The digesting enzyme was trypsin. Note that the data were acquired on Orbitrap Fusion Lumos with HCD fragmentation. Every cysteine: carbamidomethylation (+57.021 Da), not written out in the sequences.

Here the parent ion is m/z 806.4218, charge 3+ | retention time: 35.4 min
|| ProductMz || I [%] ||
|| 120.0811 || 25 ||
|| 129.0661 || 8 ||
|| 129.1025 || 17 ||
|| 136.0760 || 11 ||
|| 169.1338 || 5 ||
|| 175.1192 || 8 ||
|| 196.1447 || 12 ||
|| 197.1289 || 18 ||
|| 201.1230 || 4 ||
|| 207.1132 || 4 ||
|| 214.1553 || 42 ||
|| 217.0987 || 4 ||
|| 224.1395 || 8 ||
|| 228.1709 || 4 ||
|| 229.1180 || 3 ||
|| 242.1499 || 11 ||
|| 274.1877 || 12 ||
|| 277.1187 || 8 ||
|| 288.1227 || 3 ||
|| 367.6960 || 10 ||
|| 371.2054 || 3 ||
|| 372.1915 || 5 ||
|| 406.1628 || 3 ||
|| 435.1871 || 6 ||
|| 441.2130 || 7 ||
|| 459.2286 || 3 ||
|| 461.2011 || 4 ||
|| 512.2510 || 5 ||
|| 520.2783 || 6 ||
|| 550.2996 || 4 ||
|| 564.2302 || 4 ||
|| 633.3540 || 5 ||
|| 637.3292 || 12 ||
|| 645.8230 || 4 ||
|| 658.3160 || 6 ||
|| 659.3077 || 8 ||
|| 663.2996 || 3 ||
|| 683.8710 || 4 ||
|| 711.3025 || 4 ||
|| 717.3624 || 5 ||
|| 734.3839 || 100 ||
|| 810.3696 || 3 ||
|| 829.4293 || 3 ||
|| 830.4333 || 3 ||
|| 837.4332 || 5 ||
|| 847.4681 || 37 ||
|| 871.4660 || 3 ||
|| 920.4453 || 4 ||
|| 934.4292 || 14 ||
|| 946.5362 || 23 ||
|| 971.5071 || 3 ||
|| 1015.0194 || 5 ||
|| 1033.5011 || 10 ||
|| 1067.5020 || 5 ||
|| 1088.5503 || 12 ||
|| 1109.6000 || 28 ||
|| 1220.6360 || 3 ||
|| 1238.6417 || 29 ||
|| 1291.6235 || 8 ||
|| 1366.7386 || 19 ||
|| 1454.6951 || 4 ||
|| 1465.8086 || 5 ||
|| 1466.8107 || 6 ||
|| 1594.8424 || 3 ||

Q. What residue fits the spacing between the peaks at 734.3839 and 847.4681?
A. The interval measures 113.0842 and matches leucine or isoleucine (L/I), residue mass 113.0841.

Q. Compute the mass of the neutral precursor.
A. 2416.244 Da, obtained as 3 × (m/z − 1.00728).

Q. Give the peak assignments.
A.
175.1192  y1
274.1877  y2
550.2996  y4
637.3292  y5
734.3839  y6
367.6960  y6++
847.4681  y7
946.5362  y8
1109.6000  y9
1238.6417  y10
1366.7386  y11
683.8710  y11++
1465.8086  y12
1594.8424  y13
871.4660  y14++
971.5071  y16++
1015.0194  y17++
1088.5503  y18++
242.1499  b2
717.3624  y6-NH3
1220.6360  y10-H2O
224.1395  b2-H2O
371.2054  b3-H2O
372.1915  b3-NH3
459.2286  b4-NH3
658.3160  b6-H2O
659.3077  b6-NH3
934.4292  b8-H2O
1033.5011  b9-H2O
1291.6235  b11-NH3
645.8230  b11-H2O++
1454.6951  b12-NH3
214.1553  a2
201.1230  int. EV-CO
228.1709  int. VK
229.1180  int. EV
277.1187  int. EF
406.1628  int. EFE
435.1871  int. FSAE
461.2011  int. PSFE
520.2783  int. VKEY
120.0811  imm(F)
136.0760  imm(Y)
1466.8107  y12 iso1

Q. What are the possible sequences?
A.
#1 QIFSAEFEVKEYVLPSFEVR, 99%

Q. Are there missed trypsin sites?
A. missed=1; after K10.

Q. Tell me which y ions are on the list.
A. y1, y2, y4, y5, y6, y7, y8, y9, y10, y11, y12, y13, y14, y16, y17 and y18.

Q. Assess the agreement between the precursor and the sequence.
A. The expected m/z is 806.4178, making the error +5.0 ppm.